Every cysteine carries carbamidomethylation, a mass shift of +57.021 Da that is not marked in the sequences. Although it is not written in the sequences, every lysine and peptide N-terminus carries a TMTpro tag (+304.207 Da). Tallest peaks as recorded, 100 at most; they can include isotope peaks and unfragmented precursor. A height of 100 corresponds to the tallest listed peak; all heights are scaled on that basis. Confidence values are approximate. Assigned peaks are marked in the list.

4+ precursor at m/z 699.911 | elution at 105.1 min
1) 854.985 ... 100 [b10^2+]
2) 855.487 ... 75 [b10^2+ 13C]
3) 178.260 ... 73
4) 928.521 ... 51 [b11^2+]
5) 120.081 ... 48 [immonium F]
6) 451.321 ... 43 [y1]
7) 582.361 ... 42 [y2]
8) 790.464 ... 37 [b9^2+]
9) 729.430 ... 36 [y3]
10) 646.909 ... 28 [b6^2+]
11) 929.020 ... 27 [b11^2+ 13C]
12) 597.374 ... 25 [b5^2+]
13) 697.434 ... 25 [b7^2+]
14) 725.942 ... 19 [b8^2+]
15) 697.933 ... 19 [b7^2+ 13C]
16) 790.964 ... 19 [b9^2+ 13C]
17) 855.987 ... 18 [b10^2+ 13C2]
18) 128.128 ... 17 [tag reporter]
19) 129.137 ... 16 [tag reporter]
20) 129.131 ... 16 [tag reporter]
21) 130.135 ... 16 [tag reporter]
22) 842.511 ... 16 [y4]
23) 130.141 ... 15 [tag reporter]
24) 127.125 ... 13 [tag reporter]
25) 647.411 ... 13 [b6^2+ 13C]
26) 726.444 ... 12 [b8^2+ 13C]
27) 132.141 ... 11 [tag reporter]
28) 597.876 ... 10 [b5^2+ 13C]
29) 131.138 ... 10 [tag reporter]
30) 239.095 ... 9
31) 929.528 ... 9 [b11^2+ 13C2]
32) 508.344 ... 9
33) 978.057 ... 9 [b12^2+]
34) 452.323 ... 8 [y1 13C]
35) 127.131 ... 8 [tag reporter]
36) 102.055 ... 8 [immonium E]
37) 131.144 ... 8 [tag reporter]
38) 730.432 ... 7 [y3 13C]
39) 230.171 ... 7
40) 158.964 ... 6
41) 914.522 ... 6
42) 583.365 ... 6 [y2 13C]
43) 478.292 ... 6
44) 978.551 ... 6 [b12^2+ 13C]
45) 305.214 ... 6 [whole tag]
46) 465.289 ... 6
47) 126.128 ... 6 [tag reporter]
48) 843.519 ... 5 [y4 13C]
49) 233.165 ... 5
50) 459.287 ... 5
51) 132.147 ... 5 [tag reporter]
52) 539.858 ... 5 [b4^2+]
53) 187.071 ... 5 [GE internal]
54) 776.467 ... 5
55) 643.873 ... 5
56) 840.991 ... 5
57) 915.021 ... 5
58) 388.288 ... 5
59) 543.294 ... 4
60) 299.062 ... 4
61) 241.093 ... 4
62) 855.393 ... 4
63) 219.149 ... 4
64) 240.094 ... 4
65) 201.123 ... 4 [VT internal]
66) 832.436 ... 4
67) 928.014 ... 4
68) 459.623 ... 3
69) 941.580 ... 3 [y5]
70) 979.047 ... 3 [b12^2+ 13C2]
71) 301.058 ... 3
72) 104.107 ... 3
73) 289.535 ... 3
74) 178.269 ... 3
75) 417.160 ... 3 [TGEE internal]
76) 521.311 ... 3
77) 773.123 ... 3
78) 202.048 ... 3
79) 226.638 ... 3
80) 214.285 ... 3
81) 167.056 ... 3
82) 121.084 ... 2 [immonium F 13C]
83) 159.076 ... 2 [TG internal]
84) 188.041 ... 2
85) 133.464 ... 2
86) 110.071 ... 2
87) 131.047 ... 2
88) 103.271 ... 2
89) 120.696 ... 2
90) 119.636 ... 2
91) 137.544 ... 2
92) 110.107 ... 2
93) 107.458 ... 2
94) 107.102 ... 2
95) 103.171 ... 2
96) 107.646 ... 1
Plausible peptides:
- KVLEDVTGEEFVLFMK - near certain
Mods: only the fixed ones | Elemental formula: C111[13C]21H213N21[15N]6O35S | Calculated mass: 2795.5965 Da | Share of listed intensity explained: 78% | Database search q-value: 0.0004 | From protein: Apoptosis inhibitor 5 (Api5, O35841) | Residues: 181-196 | Species: Mus musculus | Residues the ladder does not order: K1-E4

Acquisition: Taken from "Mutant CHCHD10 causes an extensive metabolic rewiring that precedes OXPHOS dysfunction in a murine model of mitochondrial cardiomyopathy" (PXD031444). The analysed material came from Mus musculus. Recorded for this sample: material: heart. The digestion used trypsin. Spectra were recorded on Orbitrap Fusion Lumos using HCD fragmentation.